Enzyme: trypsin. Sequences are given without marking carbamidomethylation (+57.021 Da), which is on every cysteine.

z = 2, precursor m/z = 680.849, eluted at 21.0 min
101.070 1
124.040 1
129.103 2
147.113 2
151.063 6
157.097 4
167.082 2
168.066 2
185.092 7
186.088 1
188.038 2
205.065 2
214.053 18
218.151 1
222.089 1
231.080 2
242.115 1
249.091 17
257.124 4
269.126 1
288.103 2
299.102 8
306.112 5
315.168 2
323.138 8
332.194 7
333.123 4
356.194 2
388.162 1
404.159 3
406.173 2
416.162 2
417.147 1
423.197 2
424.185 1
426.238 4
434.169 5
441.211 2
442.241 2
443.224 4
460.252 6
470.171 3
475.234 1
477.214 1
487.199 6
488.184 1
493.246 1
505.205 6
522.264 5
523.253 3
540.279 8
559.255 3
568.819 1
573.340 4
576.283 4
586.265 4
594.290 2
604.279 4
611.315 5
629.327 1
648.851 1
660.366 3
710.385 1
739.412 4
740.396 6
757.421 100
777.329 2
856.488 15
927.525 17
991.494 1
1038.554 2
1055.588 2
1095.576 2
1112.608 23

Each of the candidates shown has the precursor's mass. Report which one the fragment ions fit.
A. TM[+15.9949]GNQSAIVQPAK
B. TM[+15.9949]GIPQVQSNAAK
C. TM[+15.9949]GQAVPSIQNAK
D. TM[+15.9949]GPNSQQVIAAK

The answer is C. Matched b and y ion counts: 6 for A, 6 for B, 16 for C and 6 for D.

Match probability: 0.99
Fragment assignments: 101.070 Imm-Q, 129.103 y1-H2O, 147.113 y1, 185.092 b2-CH4SO, 186.088 int(GQ), 205.065 int(M[+15.9949]G), 218.151 y2, 231.080 b2-H2O, 242.115 b3-CH4SO, 249.091 b2, 257.124 int(GQA), 288.103 b3-H2O, 306.112 b3, 315.168 y3-NH3, 332.194 y3, 333.123 int(M[+15.9949]GQ), 356.194 int(IQN), 404.159 int(M[+15.9949]GQA), 406.173 a4, 416.162 b4-H2O, 417.147 b4-NH3, 426.238 int(PSIQ), 434.169 b4, 441.211 b5-CH4SO, 442.241 y4-H2O, 443.224 y4-NH3, 460.252 y4, 477.214 a5, 487.199 b5-H2O, 488.184 b5-NH3, 505.205 b5, 540.279 b6-CH4SO, 573.340 y5, 576.283 a6, 586.265 b6-H2O, 604.279 b6, 611.315 int(PSIQNA), 648.851 precursor-CH4SO²⁺, 660.366 y6, 739.412 y7-H2O, 740.396 y7-NH3, 757.421 y7, 856.488 y8, 927.525 y9, 1038.554 y10-NH3, 1055.588 y10, 1095.576 y11-NH3, 1112.608 y11